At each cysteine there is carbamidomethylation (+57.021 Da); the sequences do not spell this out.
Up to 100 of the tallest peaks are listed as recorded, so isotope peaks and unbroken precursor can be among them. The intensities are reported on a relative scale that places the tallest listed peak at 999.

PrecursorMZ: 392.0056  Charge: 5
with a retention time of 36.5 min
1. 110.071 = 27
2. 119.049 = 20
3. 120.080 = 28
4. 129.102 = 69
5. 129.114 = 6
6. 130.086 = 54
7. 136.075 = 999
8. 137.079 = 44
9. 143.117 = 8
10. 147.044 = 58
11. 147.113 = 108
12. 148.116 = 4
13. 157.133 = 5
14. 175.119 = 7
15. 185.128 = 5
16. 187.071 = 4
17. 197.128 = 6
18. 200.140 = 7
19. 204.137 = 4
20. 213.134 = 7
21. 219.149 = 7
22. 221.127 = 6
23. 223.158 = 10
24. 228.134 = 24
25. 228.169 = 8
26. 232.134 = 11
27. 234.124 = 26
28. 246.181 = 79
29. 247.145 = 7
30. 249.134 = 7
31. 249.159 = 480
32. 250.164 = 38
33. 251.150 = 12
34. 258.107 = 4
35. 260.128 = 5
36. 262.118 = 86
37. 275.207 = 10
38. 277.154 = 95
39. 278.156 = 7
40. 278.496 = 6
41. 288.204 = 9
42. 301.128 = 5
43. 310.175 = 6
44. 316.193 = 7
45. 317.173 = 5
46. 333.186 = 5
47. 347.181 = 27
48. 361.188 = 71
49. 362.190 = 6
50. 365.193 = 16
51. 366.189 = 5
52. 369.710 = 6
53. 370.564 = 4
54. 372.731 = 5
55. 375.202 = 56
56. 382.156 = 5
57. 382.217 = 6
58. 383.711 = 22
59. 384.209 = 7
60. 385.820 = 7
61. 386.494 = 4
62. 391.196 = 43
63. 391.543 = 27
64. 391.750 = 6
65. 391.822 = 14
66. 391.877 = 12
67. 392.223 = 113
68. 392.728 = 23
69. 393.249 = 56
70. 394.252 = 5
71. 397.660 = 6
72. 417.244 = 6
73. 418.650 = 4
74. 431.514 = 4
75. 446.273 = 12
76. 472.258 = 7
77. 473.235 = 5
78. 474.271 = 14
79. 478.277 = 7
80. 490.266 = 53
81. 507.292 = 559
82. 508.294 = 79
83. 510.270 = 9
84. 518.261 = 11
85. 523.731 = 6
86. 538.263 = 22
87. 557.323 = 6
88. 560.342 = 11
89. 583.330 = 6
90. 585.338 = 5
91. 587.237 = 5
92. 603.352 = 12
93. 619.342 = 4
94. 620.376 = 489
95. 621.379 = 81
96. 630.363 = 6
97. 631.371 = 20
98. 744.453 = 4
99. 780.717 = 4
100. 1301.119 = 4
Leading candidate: HLNLEYHSSMIADAVKK (confidence 90%)
Mods: none; Monoisotopic mass: 1954.9935 Da; Measured neutral mass: 1954.992 Da; Order not fixed by the main ion series: H1-L2, E5-M10, A14-V15
Assigned peaks: y1 +K = 147.113 | y2 +K = 275.207 | y4++ +AV = 223.158 | y5 +D = 560.342 | y6 +A = 631.371 | y6++ = 316.193 | y7 +I = 744.453 | y7++ = 372.731 | b2 +HL = 251.150 | b3 +N = 365.193 | b4 +L = 478.277 | y1-H2O = 129.102 | y1-NH3 = 130.086 | b3-H2O = 347.181 | int(ADA) = 258.107 | immonium H = 110.071 | immonium Y = 136.075 | immonium Y isotope = 137.079 | y1 isotope = 148.116

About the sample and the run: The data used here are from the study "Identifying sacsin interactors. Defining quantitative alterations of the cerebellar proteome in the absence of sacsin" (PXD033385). The study covers Homo sapiens and Mus musculus. Conditions of this sample: strain: C57BL/6; material: cerebellum; genotype: Sacs knockout; extract: whole tissue lysate (8 M urea); method: Orbitrap Exploris 480. Proteins were cut into peptides with trypsin. Ions fragmented via HCD.